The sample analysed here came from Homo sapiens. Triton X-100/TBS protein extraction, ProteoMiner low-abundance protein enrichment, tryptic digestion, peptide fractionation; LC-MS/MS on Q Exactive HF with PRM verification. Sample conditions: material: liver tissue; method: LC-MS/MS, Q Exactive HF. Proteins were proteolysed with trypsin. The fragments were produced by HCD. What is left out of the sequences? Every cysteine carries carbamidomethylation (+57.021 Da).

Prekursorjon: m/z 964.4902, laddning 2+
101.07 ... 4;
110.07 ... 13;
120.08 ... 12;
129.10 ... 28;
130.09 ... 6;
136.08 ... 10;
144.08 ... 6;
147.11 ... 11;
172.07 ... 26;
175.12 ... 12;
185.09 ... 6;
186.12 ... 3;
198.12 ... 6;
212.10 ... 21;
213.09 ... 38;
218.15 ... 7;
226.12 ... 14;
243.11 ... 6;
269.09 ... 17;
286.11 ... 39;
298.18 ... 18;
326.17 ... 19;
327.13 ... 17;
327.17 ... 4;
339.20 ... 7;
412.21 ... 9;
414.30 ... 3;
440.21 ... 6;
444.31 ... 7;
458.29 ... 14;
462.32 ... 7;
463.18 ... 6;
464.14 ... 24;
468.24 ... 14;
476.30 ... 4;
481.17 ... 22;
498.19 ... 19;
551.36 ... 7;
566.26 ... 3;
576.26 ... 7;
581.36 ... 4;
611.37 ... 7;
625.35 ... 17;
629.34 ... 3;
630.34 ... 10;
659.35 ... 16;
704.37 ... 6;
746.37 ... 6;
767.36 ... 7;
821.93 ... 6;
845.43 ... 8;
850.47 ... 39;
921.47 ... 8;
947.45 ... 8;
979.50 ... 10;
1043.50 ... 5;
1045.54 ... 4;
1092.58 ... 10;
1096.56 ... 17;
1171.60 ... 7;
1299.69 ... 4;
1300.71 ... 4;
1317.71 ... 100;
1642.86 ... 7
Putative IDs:
* (carb)-QNPDIPQLEPSDYLKK - 0.99
Modifications: carbamylation on the N-terminus
Monoisotopic mass: 1926.9687 Da
Matched intensity: 67%
From protein: Peroxisomal bifunctional enzyme (EHHADH, Q08426)
Residues: 685-700
Neutral mass: 1926.966 Da
Order taken from the database: P3-D4, P6-Q7, P10-D12, Y13-K15
Labelled peaks: y1 = 147.11, y4 = 551.36, y7 = 850.47, y8 = 979.50, y9 = 1092.58, y11 = 1317.71, y11²⁺ = 659.35, y14 = 1642.86, y14²⁺ = 821.93, b1 = 172.07, b2 = 286.11, b4 = 498.19, y1-H2O = 129.10, y1-NH3 = 130.09, y11-H2O = 1299.69, b2-NH3 = 269.09, b4-NH3 = 481.17, a1 = 144.08, int. PS = 185.09, int. PQ-CO = 198.12, int. NP = 212.10, int. PD = 213.09, int. PQ = 226.12, int. PDI = 326.17, int. NPD = 327.13, int. IPQ = 339.20, int. NPDI = 440.21, int. PSDY = 463.18, int. PQLE = 468.24, int. PSDYL = 576.26, imm. Q = 101.07, imm. Y = 136.08